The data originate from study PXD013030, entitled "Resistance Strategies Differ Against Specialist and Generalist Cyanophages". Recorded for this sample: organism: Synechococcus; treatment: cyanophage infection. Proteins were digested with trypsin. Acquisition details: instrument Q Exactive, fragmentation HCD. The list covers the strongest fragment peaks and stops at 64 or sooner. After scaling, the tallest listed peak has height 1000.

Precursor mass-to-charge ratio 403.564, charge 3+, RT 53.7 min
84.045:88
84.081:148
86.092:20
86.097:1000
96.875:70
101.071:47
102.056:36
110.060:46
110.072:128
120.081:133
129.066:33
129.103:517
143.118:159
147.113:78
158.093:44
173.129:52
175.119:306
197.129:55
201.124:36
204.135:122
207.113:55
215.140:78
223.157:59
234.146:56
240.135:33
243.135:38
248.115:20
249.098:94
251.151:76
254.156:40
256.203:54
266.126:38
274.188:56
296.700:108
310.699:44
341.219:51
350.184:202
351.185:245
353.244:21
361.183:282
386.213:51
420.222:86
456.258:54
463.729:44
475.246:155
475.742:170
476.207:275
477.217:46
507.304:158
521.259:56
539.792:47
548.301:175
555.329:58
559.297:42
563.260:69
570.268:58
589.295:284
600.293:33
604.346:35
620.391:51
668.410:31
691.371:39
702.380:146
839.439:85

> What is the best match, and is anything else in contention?
  LKQHIIDGER	99%

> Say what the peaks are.
175.119 is y1 | 361.183 is y3 | 476.207 is y4 | 589.295 is y5 | 702.380 is y6 | 839.439 is y7 | 420.222 is y7++ | 548.301 is y9++ | 507.304 is b4 | 254.156 is b4++ | 620.391 is b5 | 310.699 is b5++ | 158.093 is y1-NH3 | 475.246 is y8-H2O++ | 475.742 is y8-NH3++ | 539.792 is y9-NH3++ | 223.157 is int HI-CO | 251.151 is int HI | 266.126 is int QH | 84.045 is Imm-E-H2O | 84.081 is Imm-K-NH3 | 86.097 is Imm-L/I | 101.071 is Imm-Q | 102.056 is Imm-E | 110.072 is Imm-H

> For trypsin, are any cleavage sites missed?
Yes, 1: after K2.